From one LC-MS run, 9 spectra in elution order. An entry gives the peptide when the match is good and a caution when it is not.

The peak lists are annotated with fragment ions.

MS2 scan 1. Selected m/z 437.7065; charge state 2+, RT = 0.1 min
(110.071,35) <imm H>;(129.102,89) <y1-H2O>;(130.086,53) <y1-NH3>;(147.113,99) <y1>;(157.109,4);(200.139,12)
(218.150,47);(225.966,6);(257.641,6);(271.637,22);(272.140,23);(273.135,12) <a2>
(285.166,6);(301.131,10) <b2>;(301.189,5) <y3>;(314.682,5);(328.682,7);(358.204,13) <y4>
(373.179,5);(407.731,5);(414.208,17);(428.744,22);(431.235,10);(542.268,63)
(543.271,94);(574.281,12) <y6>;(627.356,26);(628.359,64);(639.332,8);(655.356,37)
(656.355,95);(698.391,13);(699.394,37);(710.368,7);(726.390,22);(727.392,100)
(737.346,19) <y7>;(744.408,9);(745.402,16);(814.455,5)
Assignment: HYSEGPGK - very high
Mods: none | Theoretical neutral mass: 873.3981 Da | Explained intensity: 30%

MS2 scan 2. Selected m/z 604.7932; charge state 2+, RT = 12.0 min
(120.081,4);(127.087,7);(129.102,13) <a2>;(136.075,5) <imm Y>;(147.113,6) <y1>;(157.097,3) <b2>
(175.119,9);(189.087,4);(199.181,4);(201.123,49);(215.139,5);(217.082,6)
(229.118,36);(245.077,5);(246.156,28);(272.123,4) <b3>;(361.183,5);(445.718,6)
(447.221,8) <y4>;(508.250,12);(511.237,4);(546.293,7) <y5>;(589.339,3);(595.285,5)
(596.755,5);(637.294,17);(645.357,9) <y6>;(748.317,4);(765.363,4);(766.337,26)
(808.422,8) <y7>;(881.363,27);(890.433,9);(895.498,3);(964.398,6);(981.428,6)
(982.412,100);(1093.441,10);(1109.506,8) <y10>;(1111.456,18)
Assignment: VGDEYVVN[+0.9840]GQK - high
Mods: deamidation on N8 | Theoretical neutral mass: 1207.5721 Da | Explained intensity: 14%

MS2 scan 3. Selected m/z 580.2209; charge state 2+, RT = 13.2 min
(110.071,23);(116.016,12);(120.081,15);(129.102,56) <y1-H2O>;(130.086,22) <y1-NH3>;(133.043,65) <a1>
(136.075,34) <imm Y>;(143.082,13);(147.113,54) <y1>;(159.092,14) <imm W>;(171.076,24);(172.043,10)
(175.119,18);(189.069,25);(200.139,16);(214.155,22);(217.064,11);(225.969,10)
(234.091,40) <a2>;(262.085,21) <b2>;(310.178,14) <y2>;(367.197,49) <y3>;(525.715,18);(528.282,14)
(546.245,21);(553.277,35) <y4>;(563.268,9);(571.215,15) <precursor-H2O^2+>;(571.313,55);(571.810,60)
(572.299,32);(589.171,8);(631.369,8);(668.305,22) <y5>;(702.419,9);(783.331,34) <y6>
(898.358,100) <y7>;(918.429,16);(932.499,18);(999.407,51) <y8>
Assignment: C[+57.0215]TDDDWGYK - very high
Mods: carbamidomethylation on C1 | Theoretical neutral mass: 1158.4288 Da | Explained intensity: 57%

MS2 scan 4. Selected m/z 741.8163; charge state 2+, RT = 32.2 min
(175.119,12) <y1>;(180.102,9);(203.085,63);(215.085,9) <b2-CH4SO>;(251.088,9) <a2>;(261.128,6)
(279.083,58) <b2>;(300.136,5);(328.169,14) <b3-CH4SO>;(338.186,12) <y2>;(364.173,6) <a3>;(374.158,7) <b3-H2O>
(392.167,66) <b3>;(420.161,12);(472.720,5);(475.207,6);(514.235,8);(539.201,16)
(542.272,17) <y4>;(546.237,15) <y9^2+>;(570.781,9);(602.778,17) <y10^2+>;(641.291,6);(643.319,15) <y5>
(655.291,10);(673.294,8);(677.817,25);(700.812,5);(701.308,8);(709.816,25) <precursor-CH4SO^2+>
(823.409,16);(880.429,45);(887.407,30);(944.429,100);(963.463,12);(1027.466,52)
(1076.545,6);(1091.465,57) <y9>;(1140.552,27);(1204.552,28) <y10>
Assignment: M[+15.9949]MLM[+31.9898]GPMTGFYR - low; else MM[+15.9949]LM[+31.9898]GPMTGFYR - very low; else M[+15.9949]MLMGPM[+31.9898]TGFYR - very low

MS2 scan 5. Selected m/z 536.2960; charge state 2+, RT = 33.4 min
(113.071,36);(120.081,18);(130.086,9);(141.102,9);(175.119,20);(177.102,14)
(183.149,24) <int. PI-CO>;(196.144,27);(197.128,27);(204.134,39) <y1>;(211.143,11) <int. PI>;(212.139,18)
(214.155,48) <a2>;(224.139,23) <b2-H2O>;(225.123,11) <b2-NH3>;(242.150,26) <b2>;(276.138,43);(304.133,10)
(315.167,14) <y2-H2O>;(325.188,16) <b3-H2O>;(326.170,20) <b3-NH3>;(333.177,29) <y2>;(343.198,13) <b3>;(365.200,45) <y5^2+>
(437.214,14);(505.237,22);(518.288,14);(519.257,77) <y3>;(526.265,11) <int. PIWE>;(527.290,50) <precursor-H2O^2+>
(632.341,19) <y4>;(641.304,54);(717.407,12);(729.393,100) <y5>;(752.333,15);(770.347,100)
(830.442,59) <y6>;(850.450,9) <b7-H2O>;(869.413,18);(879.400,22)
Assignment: QLTPIWEK[+57.0215] - low; else QLTPIWE[+57.0215]K - very low

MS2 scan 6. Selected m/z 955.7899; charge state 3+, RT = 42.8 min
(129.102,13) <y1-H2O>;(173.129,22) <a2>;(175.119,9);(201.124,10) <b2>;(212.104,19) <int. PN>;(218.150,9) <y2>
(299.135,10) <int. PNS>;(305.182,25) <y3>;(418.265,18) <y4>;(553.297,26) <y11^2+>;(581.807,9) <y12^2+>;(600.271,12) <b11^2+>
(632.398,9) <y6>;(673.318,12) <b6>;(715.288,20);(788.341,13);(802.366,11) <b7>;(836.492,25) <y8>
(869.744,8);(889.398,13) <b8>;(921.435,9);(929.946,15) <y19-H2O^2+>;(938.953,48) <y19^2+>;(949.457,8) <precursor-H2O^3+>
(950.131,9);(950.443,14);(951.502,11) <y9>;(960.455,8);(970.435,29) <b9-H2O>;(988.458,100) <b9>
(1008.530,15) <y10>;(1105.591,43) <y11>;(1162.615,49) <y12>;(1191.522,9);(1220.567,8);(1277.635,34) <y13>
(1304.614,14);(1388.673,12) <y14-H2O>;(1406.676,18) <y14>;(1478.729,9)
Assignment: SIDNDKESVPNSTAEDGPGDGFTILSAK as its M+1 isotope - very high
Mods: none | Theoretical neutral mass: 2863.3359 Da | Explained intensity: 83%

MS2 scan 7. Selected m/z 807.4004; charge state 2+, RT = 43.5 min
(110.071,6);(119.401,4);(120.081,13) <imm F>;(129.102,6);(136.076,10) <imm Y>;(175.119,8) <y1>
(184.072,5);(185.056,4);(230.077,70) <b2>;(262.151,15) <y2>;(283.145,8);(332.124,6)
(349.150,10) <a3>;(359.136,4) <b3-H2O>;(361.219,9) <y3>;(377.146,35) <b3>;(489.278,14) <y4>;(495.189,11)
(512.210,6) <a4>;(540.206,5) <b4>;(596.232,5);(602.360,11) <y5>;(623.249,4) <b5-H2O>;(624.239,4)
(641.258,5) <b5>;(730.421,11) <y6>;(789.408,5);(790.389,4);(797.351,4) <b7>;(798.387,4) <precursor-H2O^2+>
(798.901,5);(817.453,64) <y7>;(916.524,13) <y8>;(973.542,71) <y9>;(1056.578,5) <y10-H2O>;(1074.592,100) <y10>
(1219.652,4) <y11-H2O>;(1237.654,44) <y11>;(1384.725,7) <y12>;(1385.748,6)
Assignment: N[+0.9840]NFYTGVSQIQVSR - low; else NN[+0.9840]FYTGVSQIQVSR - low

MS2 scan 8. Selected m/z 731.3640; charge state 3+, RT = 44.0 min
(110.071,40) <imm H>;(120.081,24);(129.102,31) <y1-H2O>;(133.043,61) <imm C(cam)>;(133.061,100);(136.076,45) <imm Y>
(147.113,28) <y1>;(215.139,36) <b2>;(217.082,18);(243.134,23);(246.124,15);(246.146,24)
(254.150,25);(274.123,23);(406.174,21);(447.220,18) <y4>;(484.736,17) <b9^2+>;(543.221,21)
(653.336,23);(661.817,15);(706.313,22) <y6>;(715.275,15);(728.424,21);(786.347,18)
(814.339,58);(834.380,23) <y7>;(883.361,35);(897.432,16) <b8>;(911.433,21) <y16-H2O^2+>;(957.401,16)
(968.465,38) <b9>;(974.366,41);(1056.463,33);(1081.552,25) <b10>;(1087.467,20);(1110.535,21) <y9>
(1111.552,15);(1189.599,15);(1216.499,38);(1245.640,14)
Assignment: TLHC[+57.0215]SNIAALYLQC[+57.0215]VN[+0.9840]NAK as its M+1 isotope - very low; else TLHC[+57.0215]SNIAALYLQC[+57.0215]VNN[+0.9840]AK as its M+1 isotope - very low

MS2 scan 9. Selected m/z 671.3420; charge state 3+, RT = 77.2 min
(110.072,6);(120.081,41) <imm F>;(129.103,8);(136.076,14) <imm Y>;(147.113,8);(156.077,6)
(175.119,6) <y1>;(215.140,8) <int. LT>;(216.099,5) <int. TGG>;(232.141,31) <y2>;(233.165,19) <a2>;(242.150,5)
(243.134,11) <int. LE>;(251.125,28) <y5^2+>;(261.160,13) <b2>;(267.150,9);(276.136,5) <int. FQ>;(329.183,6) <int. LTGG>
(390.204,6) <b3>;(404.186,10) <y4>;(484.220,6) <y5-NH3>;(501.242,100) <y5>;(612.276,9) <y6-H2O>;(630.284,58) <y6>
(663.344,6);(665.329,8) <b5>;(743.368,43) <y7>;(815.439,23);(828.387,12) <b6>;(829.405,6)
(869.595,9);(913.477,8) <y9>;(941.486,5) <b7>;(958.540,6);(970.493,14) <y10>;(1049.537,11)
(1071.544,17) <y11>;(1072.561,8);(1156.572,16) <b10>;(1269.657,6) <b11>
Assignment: FLEFQYLTGGLIEPGN[+0.9840]GR - very high
Mods: deamidation on N16 | Theoretical neutral mass: 2011.0051 Da | Explained intensity: 82%

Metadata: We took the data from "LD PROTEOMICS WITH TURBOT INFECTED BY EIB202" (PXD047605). organism=Scophthalmus maximus. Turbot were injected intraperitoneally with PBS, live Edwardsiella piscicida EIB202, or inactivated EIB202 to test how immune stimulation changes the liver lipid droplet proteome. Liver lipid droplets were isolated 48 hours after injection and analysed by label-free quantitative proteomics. The sample: material: liver lipid droplets; time: 48 hours post-injection; treatment: PBS injection (control). Peptides were generated by digestion with trypsin. The measurements used Q Exactive HF as the mass spectrometer and HCD for fragmentation.